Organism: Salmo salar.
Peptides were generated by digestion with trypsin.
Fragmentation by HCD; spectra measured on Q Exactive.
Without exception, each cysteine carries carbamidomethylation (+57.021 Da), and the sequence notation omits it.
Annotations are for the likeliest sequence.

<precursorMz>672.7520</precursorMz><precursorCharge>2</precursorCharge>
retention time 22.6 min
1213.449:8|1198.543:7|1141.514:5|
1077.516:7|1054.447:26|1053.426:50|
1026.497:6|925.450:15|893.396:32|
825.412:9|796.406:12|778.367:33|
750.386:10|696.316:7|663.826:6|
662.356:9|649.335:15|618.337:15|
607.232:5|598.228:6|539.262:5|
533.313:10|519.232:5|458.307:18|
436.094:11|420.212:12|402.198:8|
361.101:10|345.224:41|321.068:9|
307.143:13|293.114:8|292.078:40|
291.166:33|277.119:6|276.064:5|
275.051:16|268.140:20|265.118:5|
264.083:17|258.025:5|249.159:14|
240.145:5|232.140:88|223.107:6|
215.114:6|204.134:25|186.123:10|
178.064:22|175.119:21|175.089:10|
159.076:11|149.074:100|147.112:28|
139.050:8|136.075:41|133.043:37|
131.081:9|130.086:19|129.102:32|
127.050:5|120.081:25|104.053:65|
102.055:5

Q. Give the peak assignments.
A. {"104.053": "M immonium", "133.043": "C(cam) immonium", "175.119": "y1", "215.114": "y2-NH3", "232.140": "y2", "264.083": "a2", "292.078": "b2", "345.224": "y3", "436.094": "internal CCD", "458.307": "y4", "598.228": "y9-H2O^2", "607.232": "y9^2", "618.337": "y5", "778.367": "y6", "893.396": "y7", "1053.426": "y8", "1213.449": "y9"}

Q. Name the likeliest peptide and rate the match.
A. MCCDCCLLGR
Chance of being right: 0.99
Alternatives: none close

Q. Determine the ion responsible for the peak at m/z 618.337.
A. The m/z 618.337 peak is y5, meaning the last 5 residues (CLLGR), charge 1+.

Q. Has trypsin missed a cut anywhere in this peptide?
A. There are none.

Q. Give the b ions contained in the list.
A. b2.